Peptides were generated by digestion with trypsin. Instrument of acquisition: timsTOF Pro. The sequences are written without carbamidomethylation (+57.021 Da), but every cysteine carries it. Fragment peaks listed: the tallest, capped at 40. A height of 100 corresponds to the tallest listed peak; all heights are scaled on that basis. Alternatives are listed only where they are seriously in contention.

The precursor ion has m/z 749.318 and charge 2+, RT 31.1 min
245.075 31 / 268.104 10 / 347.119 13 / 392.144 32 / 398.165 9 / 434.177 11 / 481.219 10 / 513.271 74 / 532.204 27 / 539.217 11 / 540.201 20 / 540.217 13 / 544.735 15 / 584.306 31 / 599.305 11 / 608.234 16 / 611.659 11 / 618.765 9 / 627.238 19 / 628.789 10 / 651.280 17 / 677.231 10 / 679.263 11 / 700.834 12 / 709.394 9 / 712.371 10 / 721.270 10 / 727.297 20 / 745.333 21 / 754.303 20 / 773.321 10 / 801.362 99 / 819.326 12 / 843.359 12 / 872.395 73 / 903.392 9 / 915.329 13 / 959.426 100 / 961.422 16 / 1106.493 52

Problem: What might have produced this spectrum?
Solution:
  DEFFSAGCAPGSPR | high

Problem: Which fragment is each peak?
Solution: 513.271 (y5), 584.306 (y6), 801.362 (y8), 872.395 (y9), 959.426 (y10), 1106.493 (y11), 245.075 (b2), 392.144 (b3), 539.217 (b4), 754.303 (b7), 544.735 (y11-H2O 2+), 618.765 (y12-NH3 2+), 608.234 (b5-H2O), 679.263 (b6-H2O)

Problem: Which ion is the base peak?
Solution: Identity of m/z 959.426: y10 - the last 10 residues (SAGCAPGSPR), charge 1+.